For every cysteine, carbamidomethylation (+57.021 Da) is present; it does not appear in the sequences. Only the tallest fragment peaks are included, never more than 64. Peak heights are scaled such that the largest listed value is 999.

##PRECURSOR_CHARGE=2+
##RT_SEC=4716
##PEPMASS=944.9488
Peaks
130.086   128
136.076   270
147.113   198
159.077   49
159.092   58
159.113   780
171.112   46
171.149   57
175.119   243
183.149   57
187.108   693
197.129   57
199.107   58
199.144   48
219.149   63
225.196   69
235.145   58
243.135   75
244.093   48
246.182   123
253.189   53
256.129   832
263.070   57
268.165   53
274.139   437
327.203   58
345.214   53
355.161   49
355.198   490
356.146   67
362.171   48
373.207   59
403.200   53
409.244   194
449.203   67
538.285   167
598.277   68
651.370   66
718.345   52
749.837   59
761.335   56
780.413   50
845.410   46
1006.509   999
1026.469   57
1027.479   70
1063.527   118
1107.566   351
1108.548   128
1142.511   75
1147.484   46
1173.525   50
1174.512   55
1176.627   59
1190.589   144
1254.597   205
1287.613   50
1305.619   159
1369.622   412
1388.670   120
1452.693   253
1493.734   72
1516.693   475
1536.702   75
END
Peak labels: y1-NH3 = 130.086, imm(Y) = 136.076, y1 = 147.113, a2 = 159.113, int(TP-CO) = 171.112, b2 = 187.108, int(TP) = 199.107, int(EL) = 243.135, y2 = 246.182, b3-H2O = 256.129, int(DM[+15.9949]) = 263.070, b3 = 274.139, a4 = 345.214, b4-H2O = 355.198, int(PEE) = 356.146, int(VFD) = 362.171, b4 = 373.207, y3 = 409.244, int(SVFD) = 449.203, y4 = 538.285, y5 = 651.370, b7-CH4SO = 718.345, y12-H2O++ = 749.837, int(PEELEY) = 761.335, y6 = 780.413, y8 = 1006.509, y9 = 1107.566, y10-CH4SO = 1190.589, y10 = 1254.597, b12-CH4SO = 1287.613, y11-CH4SO = 1305.619, y11 = 1369.622, y12-CH4SO = 1452.693, y12 = 1516.693
First choice: SVSVFDM[+15.9949]TPEELEYVK [0.99]
Modifications: oxidation on M7 | Molecular formula: C84H129N17O30S | Calculated monoisotopic mass: 1887.8812 Da | Explained intensity: 79% | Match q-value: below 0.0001 | Protein match: Peptidyl-prolyl cis-trans isomerase (MXAN_7110, Q1CWK0) | Taxon: Myxococcus xanthus | Precursor neutral mass: 1887.883 Da | Residues the ladder does not order: S1-V2, P9-E10

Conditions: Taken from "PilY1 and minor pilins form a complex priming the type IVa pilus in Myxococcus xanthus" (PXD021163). The material is from Myxococcus xanthus DK 1622. Sample details: strain: DK1622 derivative. The proteins underwent trypsin digestion. The instrument was Q Exactive.